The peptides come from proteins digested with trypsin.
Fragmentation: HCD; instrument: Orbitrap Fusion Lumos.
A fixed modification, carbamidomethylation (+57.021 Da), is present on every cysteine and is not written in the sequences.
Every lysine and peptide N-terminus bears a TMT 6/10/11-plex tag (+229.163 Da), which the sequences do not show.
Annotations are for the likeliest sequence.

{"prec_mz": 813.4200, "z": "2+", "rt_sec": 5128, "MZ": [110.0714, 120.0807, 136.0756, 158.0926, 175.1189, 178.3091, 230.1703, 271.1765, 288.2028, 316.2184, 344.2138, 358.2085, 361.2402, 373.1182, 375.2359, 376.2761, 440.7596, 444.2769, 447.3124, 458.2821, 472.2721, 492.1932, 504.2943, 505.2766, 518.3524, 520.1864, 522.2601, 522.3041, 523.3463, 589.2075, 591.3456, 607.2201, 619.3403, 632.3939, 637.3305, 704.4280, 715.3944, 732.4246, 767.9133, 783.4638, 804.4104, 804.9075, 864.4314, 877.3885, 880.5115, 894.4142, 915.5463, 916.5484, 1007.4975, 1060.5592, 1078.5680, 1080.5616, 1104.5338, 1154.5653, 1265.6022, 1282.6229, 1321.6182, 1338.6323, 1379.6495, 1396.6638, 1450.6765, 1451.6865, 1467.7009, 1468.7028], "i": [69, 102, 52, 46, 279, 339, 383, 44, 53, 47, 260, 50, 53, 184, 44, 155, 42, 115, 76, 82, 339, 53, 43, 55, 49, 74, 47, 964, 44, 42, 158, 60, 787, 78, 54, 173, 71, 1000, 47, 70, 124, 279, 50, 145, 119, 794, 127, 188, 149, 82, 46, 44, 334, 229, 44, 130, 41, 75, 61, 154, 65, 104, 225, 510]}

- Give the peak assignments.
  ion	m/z
imm(F)	120.0807
y1-NH3	158.0926
y1	175.1189
tag ion	230.1703
y2-NH3	271.1765
y2	288.2028
a1	316.2184
b1	344.2138
y3-NH3	358.2085
internal PCD	373.1182
y3	375.2359
a2	444.2769
b2	472.2721
y4-H2O	504.2943
y4-NH3	505.2766
internal PCDF	520.1864
y4	522.3041
a3	591.3456
internal PCDFS	607.2201
b3	619.3403
y5	637.3305
a4	704.4280
b4-NH3	715.3944
b4	732.4246
prec-H2O^2+	804.4104
prec-NH3^2+	804.9075
y7-NH3	877.3885
y7	894.4142
y8	1007.4975
b7	1104.5338
y9	1154.5653
y10-NH3	1265.6022
y10	1282.6229
b9-NH3	1321.6182
b9	1338.6323

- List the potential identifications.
  NQFIPCDFSIR (high, 99%)

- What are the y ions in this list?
  y1, y2, y3, y4, y5, y7, y8, y9 and y10.

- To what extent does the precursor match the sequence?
  Expected m/z 813.4190; deviation +1.2 ppm.

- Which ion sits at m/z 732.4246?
  m/z 732.4246 is due to b4, that is, the first 4 residues (NQFI), charge 1+.

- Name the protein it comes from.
  Nardilysin-like (At1g06900, F4HNU6), residues 552 to 562 (shared; other genes: 2).